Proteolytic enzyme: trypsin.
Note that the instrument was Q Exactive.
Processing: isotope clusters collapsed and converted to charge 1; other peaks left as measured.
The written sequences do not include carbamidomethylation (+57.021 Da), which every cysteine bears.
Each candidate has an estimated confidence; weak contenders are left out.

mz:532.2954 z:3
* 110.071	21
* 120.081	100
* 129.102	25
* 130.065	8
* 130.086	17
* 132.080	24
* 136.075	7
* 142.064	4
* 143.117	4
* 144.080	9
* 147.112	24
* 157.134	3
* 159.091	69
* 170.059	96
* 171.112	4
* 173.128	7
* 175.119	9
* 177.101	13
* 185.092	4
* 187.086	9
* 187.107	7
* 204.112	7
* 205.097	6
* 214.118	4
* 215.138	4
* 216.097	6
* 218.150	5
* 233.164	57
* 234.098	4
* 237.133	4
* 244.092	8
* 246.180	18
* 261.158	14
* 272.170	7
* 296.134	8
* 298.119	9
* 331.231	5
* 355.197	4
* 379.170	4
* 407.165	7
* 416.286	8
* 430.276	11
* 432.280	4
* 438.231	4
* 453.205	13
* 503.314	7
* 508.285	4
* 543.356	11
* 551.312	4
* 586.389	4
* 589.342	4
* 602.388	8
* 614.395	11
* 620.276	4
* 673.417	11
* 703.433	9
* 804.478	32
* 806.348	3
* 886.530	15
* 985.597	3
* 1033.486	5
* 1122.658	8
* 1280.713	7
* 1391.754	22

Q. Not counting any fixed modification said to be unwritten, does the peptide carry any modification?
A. Modifications to report: none.

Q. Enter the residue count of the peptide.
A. It has 15 residues.

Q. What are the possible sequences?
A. WQGTHVNVSGIGIVK (0.99)

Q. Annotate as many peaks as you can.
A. imm(H) 110.071, y1-H2O 129.102, y1-NH3 130.086, y1 147.112, imm(W) 159.091, y2 246.180, int GTH 296.134, b2-NH3 298.119, y4 416.286, y6 586.389, y7 673.417, b7-NH3 806.348, y9 886.530, y10 985.597, y11 1122.658, y13 1280.713, y14-NH3 1391.754

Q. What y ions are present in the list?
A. y1, y2, y4, y6, y7, y9, y10, y11 and y13.

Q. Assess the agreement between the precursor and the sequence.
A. The m/z should be 532.2949 in theory, so the error is +1.0 ppm.